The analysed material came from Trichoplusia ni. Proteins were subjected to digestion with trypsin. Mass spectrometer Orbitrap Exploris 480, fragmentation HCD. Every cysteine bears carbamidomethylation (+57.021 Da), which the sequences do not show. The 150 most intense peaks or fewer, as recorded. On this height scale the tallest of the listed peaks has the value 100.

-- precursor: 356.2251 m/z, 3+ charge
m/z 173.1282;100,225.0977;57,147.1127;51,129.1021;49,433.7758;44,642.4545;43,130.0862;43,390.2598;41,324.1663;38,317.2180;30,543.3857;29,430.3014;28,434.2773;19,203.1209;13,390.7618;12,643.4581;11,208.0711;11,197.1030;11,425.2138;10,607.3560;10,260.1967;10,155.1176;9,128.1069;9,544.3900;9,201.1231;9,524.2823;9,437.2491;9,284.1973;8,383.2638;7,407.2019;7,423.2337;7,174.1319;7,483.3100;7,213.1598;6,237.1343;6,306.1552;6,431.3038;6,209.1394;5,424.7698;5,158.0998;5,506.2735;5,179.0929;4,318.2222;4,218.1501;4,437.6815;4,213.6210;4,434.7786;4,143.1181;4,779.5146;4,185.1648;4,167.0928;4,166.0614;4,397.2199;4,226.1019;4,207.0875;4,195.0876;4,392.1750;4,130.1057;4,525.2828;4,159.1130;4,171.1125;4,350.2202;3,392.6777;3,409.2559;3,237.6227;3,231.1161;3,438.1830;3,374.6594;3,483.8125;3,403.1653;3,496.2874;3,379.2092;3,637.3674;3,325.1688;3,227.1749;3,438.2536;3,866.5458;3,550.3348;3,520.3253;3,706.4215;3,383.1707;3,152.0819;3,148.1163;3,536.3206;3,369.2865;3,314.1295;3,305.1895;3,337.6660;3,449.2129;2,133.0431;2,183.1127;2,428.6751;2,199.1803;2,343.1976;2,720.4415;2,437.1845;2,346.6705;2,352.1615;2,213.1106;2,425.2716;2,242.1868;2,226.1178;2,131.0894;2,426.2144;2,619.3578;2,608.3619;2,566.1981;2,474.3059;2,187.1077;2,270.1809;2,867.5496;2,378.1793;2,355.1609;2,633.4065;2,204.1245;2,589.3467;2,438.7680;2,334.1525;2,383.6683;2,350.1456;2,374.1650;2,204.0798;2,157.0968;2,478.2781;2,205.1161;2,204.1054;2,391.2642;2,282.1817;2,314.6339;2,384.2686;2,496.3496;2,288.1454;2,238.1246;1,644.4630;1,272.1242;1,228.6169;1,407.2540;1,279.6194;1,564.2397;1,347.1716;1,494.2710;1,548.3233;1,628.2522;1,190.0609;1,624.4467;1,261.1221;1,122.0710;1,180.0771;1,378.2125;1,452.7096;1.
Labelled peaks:
147.1127 → y1 +K
260.1967 → y2 +L
317.2180 → y3 +G
159.1130 → y3^2
430.3014 → y4 +I
543.3857 → y5 +I
642.4545 → y6 +V
779.5146 → y7 +H
390.2598 → y7^2
866.5458 → y8 +S
433.7758 → y8^2
483.3100 → y9^2 +V
201.1231 → b2 +TV
425.2138 → b4 +SH
213.1106 → b4^2
524.2823 → b5 +V
637.3674 → b6 +I
129.1021 → y1-18
130.0862 → y1-17
242.1868 → y2-18
424.7698 → y8-18^2
474.3059 → y9-18^2
183.1127 → b2-18
407.2019 → b4-18
204.1054 → b4-18^2
506.2735 → b5-18
619.3578 → b6-18
173.1282 → a2
397.2199 → a4
496.2874 → a5
350.2202 → parent-18^3
143.1181 → int IG-28
171.1125 → int IG
185.1648 → int VI-28
187.1077 → int VS
197.1030 → int SH-28
199.1803 → int II-28
207.0875 → int SH-18
209.1394 → int HV-28
213.1598 → int VI
225.0977 → int SH
227.1749 → int II
237.1343 → int HV
284.1973 → int IIG
306.1552 → int VSH-18
324.1663 → int VSH
383.2638 → int VIIG
423.2337 → int VSHV
437.2491 → int SHVI
130.1057 → y1-18 iso1
131.0894 → y1-17 iso1
148.1163 → y1 iso1
174.1319 → a2 iso1
226.1019 → int SH iso1
318.2222 → y3 iso1
325.1688 → int VSH iso1
384.2686 → int VIIG iso1
390.7618 → y7^2 iso1
391.2642 → y7^2 iso2
425.2716 → y8-18^2 iso1
426.2144 → b4 iso1
431.3038 → y4 iso1
434.2773 → y8^2 iso1
434.7786 → y8^2 iso2
438.2536 → int SHVI iso1
483.8125 → y9^2 iso1
525.2828 → b5 iso1
544.3900 → y5 iso1
643.4581 → y6 iso1
644.4630 → y6 iso2
867.5496 → y8 iso1
Suggested sequence: TVSHVIIGLK 0.99
Mods: none | Elemental formula: C49H87N13O13 | Backbone bonds with an ion: 9 of 9 | From protein: RuvB-like helicase (LOC113495045, A0A7E5VM91) | Observed mass: 1065.653 Da | Order not fixed by the main ion series: none